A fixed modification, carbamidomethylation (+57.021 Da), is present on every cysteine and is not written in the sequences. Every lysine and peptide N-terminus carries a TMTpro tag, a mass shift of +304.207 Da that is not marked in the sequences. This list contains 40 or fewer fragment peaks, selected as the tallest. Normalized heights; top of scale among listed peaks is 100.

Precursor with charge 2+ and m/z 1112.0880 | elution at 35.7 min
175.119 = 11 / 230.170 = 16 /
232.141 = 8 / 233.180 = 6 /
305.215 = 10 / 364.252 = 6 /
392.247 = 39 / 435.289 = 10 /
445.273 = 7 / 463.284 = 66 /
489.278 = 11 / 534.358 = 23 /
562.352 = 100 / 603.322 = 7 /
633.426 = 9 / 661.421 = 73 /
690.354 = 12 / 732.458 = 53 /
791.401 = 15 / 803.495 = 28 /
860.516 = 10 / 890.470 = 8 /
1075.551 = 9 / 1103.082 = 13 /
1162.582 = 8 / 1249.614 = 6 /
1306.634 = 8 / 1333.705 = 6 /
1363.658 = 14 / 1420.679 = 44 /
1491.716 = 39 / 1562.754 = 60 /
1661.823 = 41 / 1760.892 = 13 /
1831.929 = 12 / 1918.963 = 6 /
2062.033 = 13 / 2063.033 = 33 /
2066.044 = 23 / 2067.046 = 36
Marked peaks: y1 = 175.119; y2 = 232.141; tag ion = 305.215; a1 = 364.252; b1 = 392.247; a2 = 435.289; b2-H2O = 445.273; b2 = 463.284; y5 = 489.278; a3 = 534.358; b3 = 562.352; y6 = 603.322; a4 = 633.426; b4 = 661.421; y7 = 690.354; b5 = 732.458; y8 = 791.401; b6 = 803.495; b7 = 860.516; y9 = 890.470; y11 = 1075.551; precursor-H2O++ = 1103.082; y12 = 1162.582; y13 = 1249.614; y14 = 1306.634; b13 = 1333.705; y15 = 1363.658; y16 = 1420.679; y17 = 1491.716; y18 = 1562.754; y19 = 1661.823; y20 = 1760.892; y21 = 1831.929
Best candidate: SAVVAAGGGSSGQVTSNGSIGR
Reliability: 99%
Mods: only the fixed ones; Molecular formula: C84[13C]7H156N28[15N]2O34; Precursor error: +1.7 ppm; Cleavages seen: 18 of 21; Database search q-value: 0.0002; From protein: Putative lipid scramblase CLPTM1 (CLPTM1, O96005); Residues: 12-33; Protein's organism: Homo sapiens; Observed mass: 2222.161 Da; Order not shown by the fragments: G12-Q13, G18-I20

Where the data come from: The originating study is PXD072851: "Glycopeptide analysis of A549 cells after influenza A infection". The sample: organism: Homo sapiens; influenza A virus; strain: A549; material: cells; fraction: F13. Peptides were produced with trypsin as the protease. Frag. method: HCD.